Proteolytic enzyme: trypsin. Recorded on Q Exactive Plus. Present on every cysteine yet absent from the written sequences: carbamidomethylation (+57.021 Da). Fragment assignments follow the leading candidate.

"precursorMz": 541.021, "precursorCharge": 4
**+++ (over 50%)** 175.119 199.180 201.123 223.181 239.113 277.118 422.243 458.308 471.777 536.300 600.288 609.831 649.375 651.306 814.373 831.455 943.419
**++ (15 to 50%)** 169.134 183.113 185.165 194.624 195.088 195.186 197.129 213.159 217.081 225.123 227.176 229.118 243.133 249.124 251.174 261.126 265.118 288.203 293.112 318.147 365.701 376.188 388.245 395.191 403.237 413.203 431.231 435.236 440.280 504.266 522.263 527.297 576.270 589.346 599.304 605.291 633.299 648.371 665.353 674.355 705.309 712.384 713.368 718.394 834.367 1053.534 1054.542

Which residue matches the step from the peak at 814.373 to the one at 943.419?
The spacing comes out at 129.046. That corresponds to glutamate (E), residue mass 129.043.

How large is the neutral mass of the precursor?
Subtract 1.00728 from the m/z and multiply the result by 4: 2160.055 Da.

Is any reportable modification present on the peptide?
No reportable modification.

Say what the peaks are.
169.134	PV-CO internal
175.119	y1
185.165	VI-CO internal
194.624	y3++
197.129	PV internal
199.180	II-CO internal
201.123	EV-CO internal
213.159	VI internal
217.081	SE internal
227.176	II internal
229.118	EV internal
239.113	b2
243.133	y4-H2O++
249.124	EF-CO internal
265.118	EY-CO internal
277.118	EF internal
293.112	EY internal
365.701	y7++
376.188	FEV internal
388.245	y3
413.203	PVSE internal
422.243	y8++
435.236	b4
471.777	y9++
504.266	y13+++
522.263	b5
527.297	y10-H2O++
536.300	y10++
576.270	PVSEY internal
599.304	y6-H2O
600.288	y6-NH3
609.831	y11++
633.299	b6-H2O
651.306	b6
665.353	y12-H2O++
674.355	y12++
705.309	PVSEYE internal
712.384	y7-H2O
713.368	y7-NH3
814.373	b7
943.419	b8

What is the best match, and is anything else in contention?
#1 THPVSEYEFEVIIGGDGRR (near certain)

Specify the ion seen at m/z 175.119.
The peak at m/z 175.119 comes from y1, that is, the last residue (R), charge 1+.

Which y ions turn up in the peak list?
y1, y3, y7, y8, y9, y10, y11, y12 and y13.